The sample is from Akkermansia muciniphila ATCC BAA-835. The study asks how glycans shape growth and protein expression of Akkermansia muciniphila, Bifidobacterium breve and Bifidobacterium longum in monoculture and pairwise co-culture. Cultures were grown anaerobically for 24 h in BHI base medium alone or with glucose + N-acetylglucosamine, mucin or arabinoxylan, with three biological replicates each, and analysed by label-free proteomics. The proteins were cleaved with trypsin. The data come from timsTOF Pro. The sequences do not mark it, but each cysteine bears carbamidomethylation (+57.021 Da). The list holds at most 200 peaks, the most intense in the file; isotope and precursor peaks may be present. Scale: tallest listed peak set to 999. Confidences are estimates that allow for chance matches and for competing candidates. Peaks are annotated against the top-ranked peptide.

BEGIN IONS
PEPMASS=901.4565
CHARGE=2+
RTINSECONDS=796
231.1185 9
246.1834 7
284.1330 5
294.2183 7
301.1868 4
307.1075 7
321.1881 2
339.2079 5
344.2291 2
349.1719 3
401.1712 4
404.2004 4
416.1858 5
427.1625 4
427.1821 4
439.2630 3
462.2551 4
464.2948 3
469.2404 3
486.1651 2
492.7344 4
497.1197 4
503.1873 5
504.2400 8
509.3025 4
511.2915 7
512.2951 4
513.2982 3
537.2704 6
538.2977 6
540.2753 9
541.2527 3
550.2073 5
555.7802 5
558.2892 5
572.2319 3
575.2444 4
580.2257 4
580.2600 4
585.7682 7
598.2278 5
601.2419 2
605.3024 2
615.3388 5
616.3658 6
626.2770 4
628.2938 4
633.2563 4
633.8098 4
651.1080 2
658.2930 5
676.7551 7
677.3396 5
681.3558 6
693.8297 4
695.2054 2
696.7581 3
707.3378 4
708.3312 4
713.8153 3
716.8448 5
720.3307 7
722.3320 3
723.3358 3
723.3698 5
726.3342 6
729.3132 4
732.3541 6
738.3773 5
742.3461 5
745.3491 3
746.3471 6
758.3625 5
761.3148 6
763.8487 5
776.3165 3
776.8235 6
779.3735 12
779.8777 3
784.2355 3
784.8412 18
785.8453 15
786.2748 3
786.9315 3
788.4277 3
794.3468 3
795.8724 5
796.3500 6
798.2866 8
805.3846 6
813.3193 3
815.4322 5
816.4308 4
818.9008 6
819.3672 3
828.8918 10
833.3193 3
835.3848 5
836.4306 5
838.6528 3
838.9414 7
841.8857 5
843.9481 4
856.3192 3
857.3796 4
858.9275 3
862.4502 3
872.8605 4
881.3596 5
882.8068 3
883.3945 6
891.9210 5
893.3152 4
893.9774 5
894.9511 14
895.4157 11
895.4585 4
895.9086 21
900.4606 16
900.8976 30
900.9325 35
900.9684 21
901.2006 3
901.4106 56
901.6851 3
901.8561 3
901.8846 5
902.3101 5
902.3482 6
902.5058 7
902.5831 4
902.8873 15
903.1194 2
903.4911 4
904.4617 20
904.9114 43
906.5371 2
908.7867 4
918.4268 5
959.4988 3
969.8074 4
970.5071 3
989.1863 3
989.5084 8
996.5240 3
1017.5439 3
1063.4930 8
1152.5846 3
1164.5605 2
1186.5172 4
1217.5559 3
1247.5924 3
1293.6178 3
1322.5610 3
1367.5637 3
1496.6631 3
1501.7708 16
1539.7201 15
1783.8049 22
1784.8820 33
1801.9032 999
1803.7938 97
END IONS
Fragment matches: 246.1834: y2 +VK, 616.3658: y5 +EQL, 989.5084: y8 +QNM, 1501.7708: y13, 815.4322: y14²⁺ +K, 843.9481: y15²⁺ +G, 511.2915: b5, 658.2930: b12²⁺, 722.3320: b13²⁺ +Q, 713.8153: b13-NH3²⁺, 1539.7201: b14-NH3, 1801.9032: p, 512.2951: b5 iso1
Top hit: DGKPIQSSQNMEQLVK
How sure: uncertain, 60%
Could also be: something else - uncertain, 40%
Precursor neutral mass: 1800.898 Da